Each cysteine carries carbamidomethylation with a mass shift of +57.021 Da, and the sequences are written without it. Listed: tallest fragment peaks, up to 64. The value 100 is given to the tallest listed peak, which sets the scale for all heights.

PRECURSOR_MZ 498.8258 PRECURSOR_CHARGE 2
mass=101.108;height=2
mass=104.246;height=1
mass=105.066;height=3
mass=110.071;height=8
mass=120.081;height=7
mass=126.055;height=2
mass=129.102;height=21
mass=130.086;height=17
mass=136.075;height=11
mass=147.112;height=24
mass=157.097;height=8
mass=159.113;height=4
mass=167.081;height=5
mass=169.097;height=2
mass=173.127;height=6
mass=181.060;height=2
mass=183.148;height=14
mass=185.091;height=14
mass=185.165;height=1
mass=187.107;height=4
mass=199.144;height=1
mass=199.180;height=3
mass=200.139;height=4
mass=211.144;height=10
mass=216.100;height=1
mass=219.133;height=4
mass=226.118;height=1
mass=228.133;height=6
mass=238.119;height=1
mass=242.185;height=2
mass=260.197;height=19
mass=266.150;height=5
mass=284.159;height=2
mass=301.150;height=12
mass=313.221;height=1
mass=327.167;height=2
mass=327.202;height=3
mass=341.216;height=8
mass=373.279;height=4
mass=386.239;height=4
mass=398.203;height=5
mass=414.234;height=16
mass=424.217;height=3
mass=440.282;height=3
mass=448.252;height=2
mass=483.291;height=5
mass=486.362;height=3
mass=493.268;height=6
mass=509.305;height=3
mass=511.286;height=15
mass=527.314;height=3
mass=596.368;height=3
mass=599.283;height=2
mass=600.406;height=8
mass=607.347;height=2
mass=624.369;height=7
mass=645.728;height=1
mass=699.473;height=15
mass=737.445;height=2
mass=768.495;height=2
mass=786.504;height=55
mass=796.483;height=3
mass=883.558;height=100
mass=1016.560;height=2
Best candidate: LPSVNLILK (0.99)
Elemental formula: C47H85N11O12
Calculated mass: 995.6379 Da
Error: -0.9 ppm
Share of listed intensity explained: 83%
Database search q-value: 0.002
Order not fixed by the main ion series: none
Ions assigned: K immonium = 101.108; y1-H2O = 129.102; y1-NH3 = 130.086; y1 = 147.112; int PS-CO = 157.097; int SV-CO = 159.113; int PS-H2O = 167.081; int SV-H2O = 169.097; a2 = 183.148; int PS = 185.091; int SV = 187.107; int NL-CO = 200.139; b2 = 211.144; int NL = 228.133; y2-H2O = 242.185; y2 = 260.197; int PSV-H2O = 266.150; int PSV = 284.159; int SVN = 301.150; int VNL = 327.202; int NLI = 341.216; y3 = 373.279; int PSVN = 398.203; int SVNL = 414.234; int VNLI = 440.282; a5 = 483.291; y4 = 486.362; b5 = 511.286; y5 = 600.406; b6-NH3 = 607.347; b6 = 624.369; y6 = 699.473; b7 = 737.445; y7-H2O = 768.495; y7 = 786.504; y8 = 883.558

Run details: Digested with trypsin. The instrument was Q Exactive. The software merged each recognised isotope cluster into one peak at charge 1.